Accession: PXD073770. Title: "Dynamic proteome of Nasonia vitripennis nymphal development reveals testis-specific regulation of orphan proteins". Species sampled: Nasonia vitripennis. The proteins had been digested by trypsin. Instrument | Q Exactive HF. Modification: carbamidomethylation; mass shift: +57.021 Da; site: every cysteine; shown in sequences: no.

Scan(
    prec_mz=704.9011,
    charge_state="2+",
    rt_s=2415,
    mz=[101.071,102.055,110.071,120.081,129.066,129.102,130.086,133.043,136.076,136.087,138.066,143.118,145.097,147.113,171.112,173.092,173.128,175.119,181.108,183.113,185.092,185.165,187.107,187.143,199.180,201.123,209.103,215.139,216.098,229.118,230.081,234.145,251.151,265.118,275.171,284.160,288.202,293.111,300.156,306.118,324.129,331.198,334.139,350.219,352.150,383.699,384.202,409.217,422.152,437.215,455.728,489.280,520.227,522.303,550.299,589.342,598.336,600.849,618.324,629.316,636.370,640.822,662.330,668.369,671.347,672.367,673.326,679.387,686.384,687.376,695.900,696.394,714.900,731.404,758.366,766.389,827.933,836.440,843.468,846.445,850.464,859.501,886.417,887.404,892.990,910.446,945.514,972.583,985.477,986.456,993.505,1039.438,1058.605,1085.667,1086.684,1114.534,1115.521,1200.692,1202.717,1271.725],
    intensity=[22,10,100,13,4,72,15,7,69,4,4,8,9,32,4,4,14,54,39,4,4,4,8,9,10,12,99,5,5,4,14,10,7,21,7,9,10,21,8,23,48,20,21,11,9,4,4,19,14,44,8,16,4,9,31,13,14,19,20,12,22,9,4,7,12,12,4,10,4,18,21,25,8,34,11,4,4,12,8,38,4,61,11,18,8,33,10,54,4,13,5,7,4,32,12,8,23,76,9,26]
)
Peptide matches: {"HADIIKLENSIR": 0.99}
Modified residues: none | Molecular formula: C61H105N19O19 | Explained intensity: 50% | Measured neutral mass: 1407.788 Da | Order taken from the database: N9-S10
Peak annotations:
175.119  y1
288.202  y2
489.280  y4
618.324  y5
731.404  y6
859.501  y7
972.583  y8
1085.667  y9
1200.692  y10
600.849  y10^2+
1271.725  y11
636.370  y11^2+
209.103  b2
324.129  b3
437.215  b4
550.299  b5
306.118  b3-18
181.108  a2
409.217  a4
522.303  a5
695.900  precursor-18^2+
173.128  SI-28 internal
183.113  SI-18 internal
201.123  SI internal
229.118  DI internal
300.156  ADI internal
102.055  Imm-E
110.071  Imm-H